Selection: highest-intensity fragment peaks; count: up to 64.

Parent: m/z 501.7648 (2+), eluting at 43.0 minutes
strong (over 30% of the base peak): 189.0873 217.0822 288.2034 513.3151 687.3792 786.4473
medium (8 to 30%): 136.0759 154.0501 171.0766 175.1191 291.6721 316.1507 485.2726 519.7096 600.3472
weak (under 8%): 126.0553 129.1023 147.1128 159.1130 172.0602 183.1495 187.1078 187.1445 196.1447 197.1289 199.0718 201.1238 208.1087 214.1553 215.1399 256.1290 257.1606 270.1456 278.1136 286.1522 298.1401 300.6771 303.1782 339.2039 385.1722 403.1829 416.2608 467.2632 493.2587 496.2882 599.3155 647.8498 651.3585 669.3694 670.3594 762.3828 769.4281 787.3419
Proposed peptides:
1) SEVSSPIQR (99%)
PTMs: none
Formula: C41H71N13O16
Calculated monoisotopic mass: 1001.5142 Da
Matched intensity: 77%
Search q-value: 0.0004
Protein's organism: Homo sapiens
Residues the ladder does not order: S1-E2
Peak annotations:
  175.1191 y1
  303.1782 y2
  416.2608 y3
  513.3151 y4
  257.1606 y4++
  600.3472 y5
  300.6771 y5++
  687.3792 y6
  786.4473 y7
  217.0822 b2
  316.1507 b3
  403.1829 b4
  286.1522 y2-NH3
  496.2882 y4-NH3
  291.6721 y5-H2O++
  669.3694 y6-H2O
  670.3594 y6-NH3
  769.4281 y7-NH3
  199.0718 b2-H2O
  298.1401 b3-H2O
  385.1722 b4-H2O
  189.0873 a2
  159.1130 int. VS-CO
  187.1078 int. VS
  339.2039 int. PIQ

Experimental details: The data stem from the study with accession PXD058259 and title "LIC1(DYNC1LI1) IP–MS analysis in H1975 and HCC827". Species of origin: Homo sapiens. The sample: strain: HCC827; material: cell lysate immunoprecipitate; extract: anti-V5 immunoprecipitation, in-gel digest. Protease used: trypsin. The fragments were produced by HCD.